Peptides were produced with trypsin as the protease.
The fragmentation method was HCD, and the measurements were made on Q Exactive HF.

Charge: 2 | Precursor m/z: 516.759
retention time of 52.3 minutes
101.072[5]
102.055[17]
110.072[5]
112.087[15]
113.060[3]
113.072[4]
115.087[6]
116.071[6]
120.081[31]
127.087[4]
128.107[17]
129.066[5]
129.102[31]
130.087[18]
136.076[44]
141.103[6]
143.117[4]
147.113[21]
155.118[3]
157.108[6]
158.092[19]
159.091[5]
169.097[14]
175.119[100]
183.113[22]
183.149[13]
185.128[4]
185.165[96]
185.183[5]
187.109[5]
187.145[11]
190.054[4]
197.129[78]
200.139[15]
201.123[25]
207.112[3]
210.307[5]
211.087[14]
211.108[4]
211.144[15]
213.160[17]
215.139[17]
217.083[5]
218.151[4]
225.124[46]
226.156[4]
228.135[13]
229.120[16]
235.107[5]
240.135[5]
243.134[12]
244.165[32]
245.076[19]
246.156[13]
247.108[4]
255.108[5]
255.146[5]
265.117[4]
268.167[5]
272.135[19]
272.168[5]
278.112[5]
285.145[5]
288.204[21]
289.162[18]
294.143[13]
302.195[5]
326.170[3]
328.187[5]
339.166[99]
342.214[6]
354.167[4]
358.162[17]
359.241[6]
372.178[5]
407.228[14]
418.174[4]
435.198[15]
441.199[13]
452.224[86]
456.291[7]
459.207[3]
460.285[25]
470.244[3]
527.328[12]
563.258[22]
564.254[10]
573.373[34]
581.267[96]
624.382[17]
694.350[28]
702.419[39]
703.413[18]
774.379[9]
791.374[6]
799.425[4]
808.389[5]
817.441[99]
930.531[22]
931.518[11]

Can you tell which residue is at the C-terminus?
Arginine, R.

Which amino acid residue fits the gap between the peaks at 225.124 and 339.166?
A gap of 114.042 fits asparagine (N), residue mass 114.043.

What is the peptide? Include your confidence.
* [Gln->pyro-Glu]-QLNLEYNR, 0.99

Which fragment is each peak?
101.072 imm(Q); 102.055 imm(E); 112.087 imm(R-NH3); 136.076 imm(Y); 157.108 y1-H2O; 158.092 y1-NH3; 175.119 y1; 197.129 a2; 207.112 b2-H2O; 225.124 b2; 272.135 y2-NH3; 289.162 y2; 339.166 b3; 435.198 y3-NH3; 452.224 y3; 563.258 y4-H2O; 581.267 y4; 694.350 y5; 791.374 y6-NH3; 808.389 y6

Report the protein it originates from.
ATP synthase gamma chain, chloroplastic (ATPC, Q41075), residues 342 to 349.